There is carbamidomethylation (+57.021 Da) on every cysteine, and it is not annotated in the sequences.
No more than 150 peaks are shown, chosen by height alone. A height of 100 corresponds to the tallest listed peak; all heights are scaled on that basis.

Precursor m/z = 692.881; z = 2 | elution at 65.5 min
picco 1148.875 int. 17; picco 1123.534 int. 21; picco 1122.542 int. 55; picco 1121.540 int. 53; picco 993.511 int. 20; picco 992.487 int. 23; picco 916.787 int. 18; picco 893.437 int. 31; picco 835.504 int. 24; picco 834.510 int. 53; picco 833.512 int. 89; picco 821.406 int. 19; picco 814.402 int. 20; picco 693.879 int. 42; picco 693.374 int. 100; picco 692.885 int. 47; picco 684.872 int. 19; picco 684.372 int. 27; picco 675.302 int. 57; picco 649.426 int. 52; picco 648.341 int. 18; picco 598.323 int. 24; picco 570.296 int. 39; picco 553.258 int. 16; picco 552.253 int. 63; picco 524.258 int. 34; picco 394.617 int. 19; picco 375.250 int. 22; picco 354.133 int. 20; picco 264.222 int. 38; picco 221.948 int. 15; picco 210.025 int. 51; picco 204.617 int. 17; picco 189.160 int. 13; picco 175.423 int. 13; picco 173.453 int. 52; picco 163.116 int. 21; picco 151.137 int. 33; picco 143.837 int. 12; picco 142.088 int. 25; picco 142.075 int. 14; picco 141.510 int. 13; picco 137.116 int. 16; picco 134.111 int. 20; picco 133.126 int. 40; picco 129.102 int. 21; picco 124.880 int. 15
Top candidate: TAQNHPMLVELK(+4.03) - 80%
Precursor neutral mass: 1383.747 Da
Fragment assignments: y1-H2O = 133.126; y1-NH3 = 134.111; y1 = 151.137; y2 = 264.222; y3-H2O = 375.250; a5 = 524.258; b5 = 552.253; b5 isotope = 553.258; internal PMLVE = 570.296; y10-NH3(2+) = 598.323; precursor-NH3(2+) = 684.372; precursor-NH3(2+) isotope = 684.872; precursor(2+) = 692.885; y7 = 833.512; y7 isotope = 834.510; b8 = 893.437; b9 = 992.487; b10 = 1121.540; b10 isotope = 1122.542

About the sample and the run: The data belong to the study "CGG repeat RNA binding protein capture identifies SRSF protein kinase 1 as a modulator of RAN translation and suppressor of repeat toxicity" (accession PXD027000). Sample source (organism): Homo sapiens. Sample conditions: strain: HEK293T; material: cells; extract: FLAG pull-down of PP7-tagged RNA. The digest was prepared with trypsin. How were the spectra acquired? On Orbitrap Fusion, using HCD.